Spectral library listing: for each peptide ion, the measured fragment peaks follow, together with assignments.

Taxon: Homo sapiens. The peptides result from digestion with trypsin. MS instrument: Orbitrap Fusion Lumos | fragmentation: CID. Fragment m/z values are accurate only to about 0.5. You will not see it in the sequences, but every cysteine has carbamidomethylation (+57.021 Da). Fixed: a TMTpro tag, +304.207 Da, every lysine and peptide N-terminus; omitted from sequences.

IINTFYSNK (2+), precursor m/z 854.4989
305.35 58
390.25 123 a1
418.41 406 b1
451.40 135 y1
531.38 215 b2
565.42 85 y2
639.43 106
645.36 159 b3
652.33 203 y3
653.29 39 y3+i
678.03 47
718.55 40 a4
724.32 44
736.54 38
746.61 206 b4
779.54 46
797.51 105 y4-H2O
798.84 41
801.13 46
804.31 94
815.55 347 y4
821.43 92
822.42 282
823.19 110
831.77 68
832.55 60
833.72 80
836.85 176
840.78 86
842.33 91
843.46 90
845.91 999 precursor-H2O(2+)
847.52 50
866.41 39
875.43 85 b5-H2O
893.49 160 b5
910.92 51
948.35 71
962.54 192 y5
963.67 69 y5+i
991.02 38
1052.62 54
1056.56 210 b6
1057.59 81 b6+i
1063.47 158 y6
1177.70 298 y7
1257.65 121 b8
1258.84 53 b8+i
1275.90 53
1290.85 601 y8
1308.74 55
1403.82 72
1475.92 47
1478.80 108
1535.85 40
1546.76 152
1547.78 246
1548.75 196
1549.83 102
1550.88 247
1551.83 186
1552.84 310
1553.79 222
1554.79 71
Reliability: 0.99